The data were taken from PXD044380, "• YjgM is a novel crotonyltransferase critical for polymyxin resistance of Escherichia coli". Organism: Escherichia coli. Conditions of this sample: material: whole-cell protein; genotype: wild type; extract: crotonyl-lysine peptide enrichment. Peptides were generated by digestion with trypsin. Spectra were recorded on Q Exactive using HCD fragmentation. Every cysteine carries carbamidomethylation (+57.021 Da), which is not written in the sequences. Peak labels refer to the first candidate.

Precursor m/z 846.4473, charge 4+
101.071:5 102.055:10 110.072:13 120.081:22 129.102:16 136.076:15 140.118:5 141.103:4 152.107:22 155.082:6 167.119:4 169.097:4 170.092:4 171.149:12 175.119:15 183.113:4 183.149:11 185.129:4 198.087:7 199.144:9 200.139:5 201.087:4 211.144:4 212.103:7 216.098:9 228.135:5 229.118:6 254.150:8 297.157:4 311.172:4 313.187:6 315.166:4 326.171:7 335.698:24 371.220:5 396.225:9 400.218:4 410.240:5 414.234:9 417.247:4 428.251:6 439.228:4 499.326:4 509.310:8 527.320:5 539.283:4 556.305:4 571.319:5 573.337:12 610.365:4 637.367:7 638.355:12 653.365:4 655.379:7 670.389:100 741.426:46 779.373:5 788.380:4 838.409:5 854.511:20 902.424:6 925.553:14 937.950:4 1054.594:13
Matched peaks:
  102.055 immonium E
  110.072 immonium H
  120.081 immonium F
  141.103 internal AP-CO
  155.082 internal GP
  169.097 internal AP
  171.149 a2
  175.119 y1
  183.149 internal PI-CO
  185.129 internal AI
  198.087 internal NT-H2O
  199.144 b2
  201.087 internal EA
  211.144 internal PI
  216.098 internal NT
  229.118 internal ID
  254.150 internal GK(+68.03)
  297.157 internal VNT-H2O
  311.172 internal GK(+68.03)G
  313.187 b3
  315.166 internal VNT
  326.171 internal PID
  335.698 y6(2+)
  371.220 y7(2+)
  396.225 b4-H2O
  400.218 y3-NH3
  414.234 b4
  417.247 y3
  428.251 internal VNTL
  499.326 a5
  509.310 b5-H2O
  527.320 b5
  556.305 y5-NH3
  573.337 y5
  637.367 b7-H2O
  638.355 b7-NH3
  653.365 y6-NH3
  655.379 b7
  670.389 y6
  741.426 y7
  854.511 y8
  925.553 y9
  1054.594 y10
Best match: VVNTLGAPIDGK(+68.03)GPLDHDGFSAVEAIAPGVIER
Reliability: 90%
Chemical formula: C151H240N40O48; Intensity explained: 78%; Bonds covered: 13 of 32; Protein match: ATP synthase subunit alpha (atpA, P0ABB2); Position in protein: 107-139; Observed mass: 3381.760 Da